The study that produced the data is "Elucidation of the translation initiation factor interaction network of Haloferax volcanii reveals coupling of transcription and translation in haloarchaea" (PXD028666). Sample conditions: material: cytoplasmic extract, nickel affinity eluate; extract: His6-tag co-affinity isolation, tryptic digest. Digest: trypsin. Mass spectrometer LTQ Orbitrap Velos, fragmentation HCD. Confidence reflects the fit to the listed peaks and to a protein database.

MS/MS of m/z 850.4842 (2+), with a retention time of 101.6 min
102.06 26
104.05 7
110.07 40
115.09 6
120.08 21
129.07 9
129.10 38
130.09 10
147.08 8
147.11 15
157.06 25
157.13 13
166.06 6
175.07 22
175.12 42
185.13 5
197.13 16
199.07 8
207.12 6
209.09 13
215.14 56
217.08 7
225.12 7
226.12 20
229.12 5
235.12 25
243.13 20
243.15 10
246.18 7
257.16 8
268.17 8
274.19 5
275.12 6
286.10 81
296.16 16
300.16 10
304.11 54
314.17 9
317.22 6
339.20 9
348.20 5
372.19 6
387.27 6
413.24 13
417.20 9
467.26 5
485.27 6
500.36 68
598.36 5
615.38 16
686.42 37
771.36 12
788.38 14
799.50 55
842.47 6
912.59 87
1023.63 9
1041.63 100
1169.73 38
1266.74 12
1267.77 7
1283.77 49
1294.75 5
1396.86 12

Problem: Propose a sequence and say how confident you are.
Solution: SSELNKELLADLIVR, 0.99

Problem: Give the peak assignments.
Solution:
102.06: imm E
147.08: a2
157.06: b2-18
157.13: internal LA-28
175.07: b2
175.12: y1
185.13: internal LA
199.07: internal SE-18
217.08: internal SE
229.12: internal DL
257.16: y2-17
274.19: y2
286.10: b3-18
300.16: internal LAD
304.11: b3
372.19: internal NKE
387.27: y3
413.24: internal LLAD
417.20: b4
485.27: internal ELNK
500.36: y4
598.36: y5-17
615.38: y5
686.42: y6
771.36: b7-17
788.38: b7
799.50: y7
912.59: y8
1023.63: y9-18
1041.63: y9
1169.73: y10
1266.74: y11-17
1283.77: y11
1396.86: y12

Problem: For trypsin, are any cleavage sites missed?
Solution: 1 missed: after K6.

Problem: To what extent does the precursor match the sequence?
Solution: Error in ppm: +1.3 (calculated m/z 850.4831).